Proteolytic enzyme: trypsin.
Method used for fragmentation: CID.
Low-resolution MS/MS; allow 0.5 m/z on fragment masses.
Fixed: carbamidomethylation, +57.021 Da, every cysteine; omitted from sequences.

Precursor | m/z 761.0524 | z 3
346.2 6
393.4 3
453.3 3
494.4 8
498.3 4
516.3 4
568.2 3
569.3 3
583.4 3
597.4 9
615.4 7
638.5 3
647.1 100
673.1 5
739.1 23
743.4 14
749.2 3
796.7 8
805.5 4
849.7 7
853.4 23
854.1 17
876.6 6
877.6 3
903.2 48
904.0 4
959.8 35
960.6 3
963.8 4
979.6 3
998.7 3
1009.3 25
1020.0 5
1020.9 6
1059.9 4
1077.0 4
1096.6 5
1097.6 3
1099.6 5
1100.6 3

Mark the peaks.
- y4, 569.3
- y8, 979.6
- y9(2+) +R, 568.2
- y12(2+) +PLM, 739.1
- y13(2+) +D, 796.7
- y14(2+) +N, 853.4
- y15(2+) +V, 903.2
- y16(2+) +I, 959.8
- y17(2+) +V, 1009.3
- b7, 805.5

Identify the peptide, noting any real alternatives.
1. YTVIVNDPLMRPIEACYAR: 99%

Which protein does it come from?
Glycerate kinase (NWMN_2331, A0A0H3KIN2), residues 65 to 83.

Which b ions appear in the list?
b7.